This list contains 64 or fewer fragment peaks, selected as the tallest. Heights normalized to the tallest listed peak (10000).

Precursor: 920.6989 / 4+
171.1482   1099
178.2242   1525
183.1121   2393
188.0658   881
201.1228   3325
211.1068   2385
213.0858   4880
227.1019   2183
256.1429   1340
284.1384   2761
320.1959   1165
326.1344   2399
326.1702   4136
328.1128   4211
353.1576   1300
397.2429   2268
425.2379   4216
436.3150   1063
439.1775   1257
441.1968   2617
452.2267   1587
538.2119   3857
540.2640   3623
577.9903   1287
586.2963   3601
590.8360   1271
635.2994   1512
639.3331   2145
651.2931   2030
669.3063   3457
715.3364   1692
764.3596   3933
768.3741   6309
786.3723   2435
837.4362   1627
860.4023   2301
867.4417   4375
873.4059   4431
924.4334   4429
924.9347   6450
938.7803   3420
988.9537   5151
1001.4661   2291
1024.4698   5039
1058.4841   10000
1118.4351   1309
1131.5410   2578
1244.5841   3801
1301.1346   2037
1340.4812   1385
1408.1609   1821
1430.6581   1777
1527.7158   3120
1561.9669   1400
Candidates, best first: unassigned

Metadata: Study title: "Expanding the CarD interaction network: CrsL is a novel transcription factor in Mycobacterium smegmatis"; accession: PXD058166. Sample source (organism): Mycolicibacterium smegmatis. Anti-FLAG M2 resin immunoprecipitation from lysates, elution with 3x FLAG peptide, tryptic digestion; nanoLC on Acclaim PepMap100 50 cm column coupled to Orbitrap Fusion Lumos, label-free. The sample: material: cells; genotype: CarD-FLAG; treatment: anhydrotetracycline induction; dose: 1 ng/mL anhydrotetracycline; time: exponential phase (6 h); medium: Middlebrook 7H9 with 0.2% glycerol and 0.05% Tween 80; extract: anti-FLAG immunoprecipitation eluate. Proteins were proteolysed with trypsin. The measurements used Orbitrap Fusion Lumos as the mass spectrometer and HCD for fragmentation.